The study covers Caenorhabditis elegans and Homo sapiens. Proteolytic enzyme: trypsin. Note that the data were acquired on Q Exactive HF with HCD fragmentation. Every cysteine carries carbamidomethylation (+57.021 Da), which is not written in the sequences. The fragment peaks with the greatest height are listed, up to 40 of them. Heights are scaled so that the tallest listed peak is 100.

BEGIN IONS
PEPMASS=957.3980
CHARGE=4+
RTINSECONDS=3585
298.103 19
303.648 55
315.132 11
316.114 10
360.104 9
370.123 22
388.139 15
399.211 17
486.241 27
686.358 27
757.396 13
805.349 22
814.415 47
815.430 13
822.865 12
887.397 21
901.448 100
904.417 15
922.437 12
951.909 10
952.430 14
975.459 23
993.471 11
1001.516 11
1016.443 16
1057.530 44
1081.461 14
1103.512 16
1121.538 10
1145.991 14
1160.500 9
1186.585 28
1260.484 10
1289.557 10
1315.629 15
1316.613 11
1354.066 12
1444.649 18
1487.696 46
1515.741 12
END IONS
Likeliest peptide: EGEQEIHVAQGEDDEEEEEEAEEEGVSGASLSSHR
Confidence: very high, 99%
Other contenders: nothing close
Modified residues: none
Formula: C152H232N44O72
Monoisotopic mass: 3825.5845 Da
Share of listed intensity explained: 69%
Cleavages seen: 18 of 34
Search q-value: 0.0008
From protein: Pericentriolar material 1 protein (PCM1, Q15154)
Residues the ladder does not order: E1-E3, Q4-V8, G11-E16, E20-A21, G25-V26, S30-L31, S33-R35
Peaks accounted for: 901.448: y9; 814.415: y8; 1057.530: y11; 1186.585: y12; 686.358: y6; 486.241: y4; 975.459: b9-H2O; 805.349: b7-H2O; 887.397: y17++; 298.103: b3-H2O; 1444.649: y14; 399.211: y3; 1016.443: y19++; 1103.512: b10-H2O; 1315.629: y13; 904.417: b8-H2O; 757.396: y7; 822.865: y16++; 922.437: b8; 315.132: internal GEQ; 993.471: b9; 1289.557: b12-H2O; 951.909: y18++; 1121.538: b10; 316.114: b3; 360.104: internal EDD